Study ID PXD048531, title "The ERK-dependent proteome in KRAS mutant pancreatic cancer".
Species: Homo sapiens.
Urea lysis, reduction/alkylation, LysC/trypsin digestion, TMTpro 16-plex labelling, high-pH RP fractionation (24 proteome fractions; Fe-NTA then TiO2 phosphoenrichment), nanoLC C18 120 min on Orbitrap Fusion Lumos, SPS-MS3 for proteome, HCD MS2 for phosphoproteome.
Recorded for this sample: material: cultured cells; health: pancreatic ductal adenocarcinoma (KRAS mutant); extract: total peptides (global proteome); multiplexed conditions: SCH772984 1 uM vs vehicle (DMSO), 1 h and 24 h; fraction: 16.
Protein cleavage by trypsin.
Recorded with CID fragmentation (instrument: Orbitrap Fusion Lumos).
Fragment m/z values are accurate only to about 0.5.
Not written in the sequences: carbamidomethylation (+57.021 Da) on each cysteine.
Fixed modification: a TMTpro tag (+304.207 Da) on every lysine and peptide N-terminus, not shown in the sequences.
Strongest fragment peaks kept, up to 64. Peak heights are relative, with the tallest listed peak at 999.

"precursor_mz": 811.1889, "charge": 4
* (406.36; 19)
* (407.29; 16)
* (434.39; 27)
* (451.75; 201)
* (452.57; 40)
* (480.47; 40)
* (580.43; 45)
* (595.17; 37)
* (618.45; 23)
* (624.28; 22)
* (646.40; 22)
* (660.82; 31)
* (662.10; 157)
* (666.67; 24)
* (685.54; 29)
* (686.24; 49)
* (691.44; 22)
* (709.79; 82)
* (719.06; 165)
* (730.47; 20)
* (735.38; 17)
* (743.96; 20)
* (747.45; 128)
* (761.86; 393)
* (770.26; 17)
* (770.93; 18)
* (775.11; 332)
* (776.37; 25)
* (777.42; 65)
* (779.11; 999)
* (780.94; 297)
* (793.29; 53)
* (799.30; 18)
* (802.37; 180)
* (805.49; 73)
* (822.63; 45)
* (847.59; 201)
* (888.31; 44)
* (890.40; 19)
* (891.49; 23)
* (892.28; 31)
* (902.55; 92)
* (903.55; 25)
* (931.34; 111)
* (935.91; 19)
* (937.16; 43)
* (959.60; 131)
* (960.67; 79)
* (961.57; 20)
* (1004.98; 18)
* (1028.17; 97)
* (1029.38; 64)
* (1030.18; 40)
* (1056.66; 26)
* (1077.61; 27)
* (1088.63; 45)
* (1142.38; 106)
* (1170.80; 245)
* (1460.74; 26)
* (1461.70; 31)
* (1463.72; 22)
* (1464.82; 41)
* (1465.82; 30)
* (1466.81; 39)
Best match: EPMDLKPEPHSQGVEGPPQEK
Confidence in the match: 0.99
Mods: only the fixed ones
Calculated monoisotopic mass: 3240.7270 Da
Intensity explained: 69%
Neutral mass: 3240.726 Da
Explained peaks:
* 451.75 = y5++
* 480.47 = y6++
* 580.43 = y2+
* 662.10 = b6++
* 691.44 = y3-NH3+
* 719.06 = b14+++
* 761.86 = b15+++
* 775.11 = b8++
* 777.42 = b4+
* 779.11 = y16-H2O+++
* 780.94 = b16+++
* 805.49 = y4+
* 847.59 = y13++
* 902.55 = y5+
* 903.55 = y5+ isotope
* 959.60 = y6+
* 1028.17 = b13++
* 1077.61 = b14++
* 1088.63 = y7+
* 1142.38 = b15++
* 1170.80 = b16++